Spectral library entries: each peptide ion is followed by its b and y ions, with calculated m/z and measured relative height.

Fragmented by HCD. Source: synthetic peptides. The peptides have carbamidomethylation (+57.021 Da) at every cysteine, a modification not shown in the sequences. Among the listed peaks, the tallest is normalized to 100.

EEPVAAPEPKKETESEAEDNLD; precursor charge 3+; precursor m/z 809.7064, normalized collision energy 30
{134.045, 35.5} = y1
{247.129, 73.1} = y2
{259.092, 100.0} = b2
{356.145, 15.1} = b3
{361.172, 7.5} = y3
{455.214, 11.8} = b4
{526.251, 26.9} = b5
{597.288, 40.9} = b6
{605.241, 6.5} = y5
{694.341, 4.3} = b7
{802.868, 6.5} = y14++
{911.939, 10.8} = b17++
{915.916, 22.6} = y16++
{920.436, 15.1} = b9
{951.434, 9.7} = y17++
{976.460, 6.5} = b18++
{986.953, 19.4} = y18++
{1033.974, 24.7} = b19++
{1085.013, 36.5} = y20++
{1090.995, 38.7} = b20++

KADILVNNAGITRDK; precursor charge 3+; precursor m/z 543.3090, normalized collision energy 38
{147.113, 8.0} = y1
{200.139, 6.0} = b2
{260.148, 2.0} = y4++
{262.140, 7.0} = y2
{271.171, 2.0} = b5++
{315.166, 19.0} = b3
{316.690, 3.0} = y5++
{320.705, 2.0} = b6++
{345.201, 12.0} = y6++
{377.727, 1.0} = b7++
{380.719, 8.0} = y7++
{418.241, 6.0} = y3
{428.250, 39.0} = b4
{434.748, 6.0} = b8++
{437.741, 3.0} = y8++
{470.267, 2.0} = b9++
{494.762, 4.0} = y9++
{519.289, 49.0} = y4
{541.334, 54.0} = b5
{544.296, 4.0} = y10++
{600.838, 3.0} = y11++
{632.373, 19.0} = y5
{640.403, 26.0} = b6
{689.394, 100.0} = y6
{754.446, 16.0} = b7
{760.431, 27.0} = y7
{868.489, 7.0} = b8
{874.474, 12.0} = y8
{988.517, 15.0} = y9
{996.547, 1.0} = b10
{1087.585, 5.0} = y10
{1200.670, 2.0} = y11

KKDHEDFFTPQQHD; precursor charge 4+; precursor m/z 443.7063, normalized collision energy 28
{129.102, 9.0} = b2++
{134.045, 4.0} = y1
{271.104, 13.0} = y2
{312.640, 64.0} = y5++
{363.164, 2.0} = y6++
{377.180, 4.0} = b6++
{383.517, 3.0} = b9+++
{399.162, 12.0} = y3
{450.714, 65.0} = b7++
{501.241, 8.0} = b12+++
{524.248, 100.0} = b8++
{527.221, 11.0} = y4
{574.772, 34.0} = b9++
{623.299, 1.0} = b10++
{624.274, 62.0} = y5
{638.326, 2.0} = b5
{725.321, 1.0} = y6
{753.353, 2.0} = b6
{900.421, 4.0} = b7
{1047.489, 1.0} = b8